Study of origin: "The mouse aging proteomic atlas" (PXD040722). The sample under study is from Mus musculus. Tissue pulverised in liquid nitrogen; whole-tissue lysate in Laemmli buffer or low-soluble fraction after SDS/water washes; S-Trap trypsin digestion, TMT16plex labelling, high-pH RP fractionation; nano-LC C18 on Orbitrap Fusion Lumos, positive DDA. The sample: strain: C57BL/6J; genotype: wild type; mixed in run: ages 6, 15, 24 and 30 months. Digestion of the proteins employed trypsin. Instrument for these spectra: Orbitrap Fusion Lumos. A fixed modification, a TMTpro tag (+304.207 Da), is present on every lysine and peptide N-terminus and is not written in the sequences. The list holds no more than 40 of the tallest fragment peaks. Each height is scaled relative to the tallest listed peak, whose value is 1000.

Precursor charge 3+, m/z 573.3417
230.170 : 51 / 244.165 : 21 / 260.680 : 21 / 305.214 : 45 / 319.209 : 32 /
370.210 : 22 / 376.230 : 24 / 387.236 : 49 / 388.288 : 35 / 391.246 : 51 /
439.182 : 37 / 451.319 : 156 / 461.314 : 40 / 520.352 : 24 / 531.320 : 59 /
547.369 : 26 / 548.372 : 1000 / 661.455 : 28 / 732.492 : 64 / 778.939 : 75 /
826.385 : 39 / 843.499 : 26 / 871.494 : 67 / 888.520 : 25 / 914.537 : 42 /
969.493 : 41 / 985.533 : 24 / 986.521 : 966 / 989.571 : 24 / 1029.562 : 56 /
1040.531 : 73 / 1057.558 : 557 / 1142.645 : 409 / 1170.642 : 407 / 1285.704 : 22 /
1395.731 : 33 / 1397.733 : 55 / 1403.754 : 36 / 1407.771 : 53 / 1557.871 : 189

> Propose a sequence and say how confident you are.
* RSPPEDAIPK | near certain

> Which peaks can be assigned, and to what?
451.319 y1+ | 548.372 y2+ | 661.455 y3+ | 732.492 y4+ | 461.314 b1+ | 871.494 b5+ | 986.521 b6+ | 1057.558 b7+ | 1170.642 b8+ | 531.320 b2-NH3+ | 969.493 b6-NH3+ | 1040.531 b7-NH3+ | 520.352 a2+ | 843.499 a5+ | 1029.562 a7+ | 1142.645 a8+ | 439.182 PPED internal | 305.214 intact tag

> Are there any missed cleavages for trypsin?
The enzyme failed to cut after R1, giving a count of 1.